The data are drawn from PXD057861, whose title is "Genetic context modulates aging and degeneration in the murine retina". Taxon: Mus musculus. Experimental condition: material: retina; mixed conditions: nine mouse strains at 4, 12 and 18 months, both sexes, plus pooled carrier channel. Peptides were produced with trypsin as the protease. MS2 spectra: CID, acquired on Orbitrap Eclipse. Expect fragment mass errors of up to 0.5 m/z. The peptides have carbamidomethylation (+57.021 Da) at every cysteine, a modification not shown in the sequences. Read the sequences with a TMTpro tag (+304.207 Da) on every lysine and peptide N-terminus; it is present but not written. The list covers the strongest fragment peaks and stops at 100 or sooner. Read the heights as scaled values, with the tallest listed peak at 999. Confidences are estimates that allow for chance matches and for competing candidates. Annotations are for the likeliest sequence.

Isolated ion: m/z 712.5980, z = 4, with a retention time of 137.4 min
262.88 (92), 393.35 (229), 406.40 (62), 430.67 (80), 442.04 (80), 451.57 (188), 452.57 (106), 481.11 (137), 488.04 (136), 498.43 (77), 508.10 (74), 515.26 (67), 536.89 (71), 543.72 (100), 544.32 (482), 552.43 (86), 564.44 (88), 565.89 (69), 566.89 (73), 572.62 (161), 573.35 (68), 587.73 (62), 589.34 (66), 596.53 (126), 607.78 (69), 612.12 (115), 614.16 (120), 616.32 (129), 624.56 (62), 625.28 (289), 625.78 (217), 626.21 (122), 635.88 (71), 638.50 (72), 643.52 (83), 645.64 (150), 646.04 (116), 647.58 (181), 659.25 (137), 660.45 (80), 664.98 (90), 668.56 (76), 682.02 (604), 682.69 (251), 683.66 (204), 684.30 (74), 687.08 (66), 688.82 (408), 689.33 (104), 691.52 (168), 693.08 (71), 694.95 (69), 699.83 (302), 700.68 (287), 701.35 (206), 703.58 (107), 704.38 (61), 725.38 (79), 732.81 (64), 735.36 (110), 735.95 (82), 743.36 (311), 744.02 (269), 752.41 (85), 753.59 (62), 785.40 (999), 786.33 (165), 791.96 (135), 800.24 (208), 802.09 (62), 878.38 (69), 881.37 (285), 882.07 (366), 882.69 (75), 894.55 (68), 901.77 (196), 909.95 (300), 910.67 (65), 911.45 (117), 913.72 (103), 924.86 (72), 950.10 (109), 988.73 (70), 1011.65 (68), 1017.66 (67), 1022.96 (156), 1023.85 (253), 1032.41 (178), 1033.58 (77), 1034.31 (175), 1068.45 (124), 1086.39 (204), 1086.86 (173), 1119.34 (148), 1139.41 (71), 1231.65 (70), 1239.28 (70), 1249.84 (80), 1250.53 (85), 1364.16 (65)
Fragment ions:
785.40 y7
393.35 y7++
699.83 y12++
743.36 y13++ +S
800.24 y14++ +L
881.37 y15++ +Y
909.95 y16++ +G
638.50 b2 +FW
1086.39 b6
682.02 b8++ +YL
1032.41 b14++
735.36 b3-H2O
1068.45 b6-H2O
1022.96 b14-H2O++
786.33 y7 iso1
Best match: FWDEFGYLSANWNQPPSSELR
Confidence in the match: 0.99
Chemical formula: C126[13C]7H184N30[15N]2O38
Theoretical neutral mass: 2846.3625 Da
Precursor error: +0.1 ppm
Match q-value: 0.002
Source protein: ATPase MORC2A (Morc2a, Q69ZX6)
Location: 464-484
Organism: Mus musculus
Neutral mass: 2846.363 Da